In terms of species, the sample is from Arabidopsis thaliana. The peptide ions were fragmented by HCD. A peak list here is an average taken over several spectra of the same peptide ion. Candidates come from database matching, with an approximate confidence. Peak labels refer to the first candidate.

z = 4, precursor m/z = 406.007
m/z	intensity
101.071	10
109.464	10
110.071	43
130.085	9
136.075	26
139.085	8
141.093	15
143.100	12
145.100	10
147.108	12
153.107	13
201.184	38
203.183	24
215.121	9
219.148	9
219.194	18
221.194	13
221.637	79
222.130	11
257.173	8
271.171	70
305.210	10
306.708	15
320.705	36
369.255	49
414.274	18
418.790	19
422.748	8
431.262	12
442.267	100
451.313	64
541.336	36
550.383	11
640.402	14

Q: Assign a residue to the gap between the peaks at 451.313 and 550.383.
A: The gap is 99.070, which matches valine (V), residue mass 99.068.

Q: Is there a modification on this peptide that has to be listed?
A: Yes, modified as follows: an iTRAQ 8-plex tag on the N-terminus and an iTRAQ 8-plex tag on K9.

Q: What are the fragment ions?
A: y1 451.313; y2 550.383; b1 442.267; b1^2+ 221.637; b2 541.336; b2^2+ 271.171; b3 640.402; b3^2+ 320.705; b5^2+ 422.748; a1 414.274; imm. Q 101.071; imm. H 110.071; cleaved tag 305.210

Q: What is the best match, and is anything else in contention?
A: {"(itraq8)-HVVFGQVVK(itraq8)": "almost certain"}

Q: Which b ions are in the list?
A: b1, b2, b3 and b5.

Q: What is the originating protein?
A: Peptidyl-prolyl cis-trans isomerase CYP18-4 (CYP18-4, Q42406), residues 133 to 141.